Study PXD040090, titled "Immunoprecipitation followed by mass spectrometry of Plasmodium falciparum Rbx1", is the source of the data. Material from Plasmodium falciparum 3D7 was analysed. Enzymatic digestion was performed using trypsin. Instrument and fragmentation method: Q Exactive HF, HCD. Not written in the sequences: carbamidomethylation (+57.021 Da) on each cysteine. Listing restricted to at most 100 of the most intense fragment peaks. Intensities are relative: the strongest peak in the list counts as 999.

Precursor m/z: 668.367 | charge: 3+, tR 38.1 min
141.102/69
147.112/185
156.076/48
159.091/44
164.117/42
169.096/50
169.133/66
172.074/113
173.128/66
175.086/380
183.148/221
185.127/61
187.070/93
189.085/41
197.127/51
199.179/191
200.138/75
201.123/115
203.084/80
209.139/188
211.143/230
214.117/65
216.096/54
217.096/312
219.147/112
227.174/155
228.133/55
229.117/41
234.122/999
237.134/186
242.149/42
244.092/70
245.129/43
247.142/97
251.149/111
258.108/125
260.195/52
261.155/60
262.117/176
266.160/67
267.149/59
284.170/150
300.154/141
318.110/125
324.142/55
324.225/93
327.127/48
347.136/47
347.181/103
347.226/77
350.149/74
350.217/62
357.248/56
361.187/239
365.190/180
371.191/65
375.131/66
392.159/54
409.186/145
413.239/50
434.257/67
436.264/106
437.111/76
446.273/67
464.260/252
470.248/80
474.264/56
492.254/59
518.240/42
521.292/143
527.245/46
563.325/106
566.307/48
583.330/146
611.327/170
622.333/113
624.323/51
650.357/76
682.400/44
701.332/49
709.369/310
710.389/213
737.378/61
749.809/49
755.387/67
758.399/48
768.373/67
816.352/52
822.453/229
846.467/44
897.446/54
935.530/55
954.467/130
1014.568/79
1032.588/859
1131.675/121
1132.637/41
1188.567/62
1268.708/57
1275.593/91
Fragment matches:
y1 +K: 147.112
y2 +I: 260.195
y3 +S: 347.226
y4 +S: 434.257
y5 +S: 521.292
y6 +T: 622.333
y7 +S: 709.369
y8 +L: 822.453
y9 +L: 935.530
y10 +P: 1032.588
y12 +HV: 1268.708
b2 +NF: 262.117
b3 +F: 409.186
y10-H2O: 1014.568
y13-H2O++: 682.400
b3-NH3: 392.159
b8-NH3: 954.467
a2: 234.122
internal-PLL: 324.225
internal-IHV: 350.217
internal-FVN: 361.187
internal-NIH: 365.190
internal-VNIH: 464.260
Assignment: NFFVNIHVPLLSTSSSIK
Match probability: 90%
Alternative assignments: none
Modifications: none; Elemental formula: C93H147N23O26; Theoretical neutral mass: 2002.0888 Da; Bonds covered: 13 of 17; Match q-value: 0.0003; Protein's organism: Plasmodium falciparum; Residues whose order the peaks leave open: N1-F2, V4-I6, H7-V8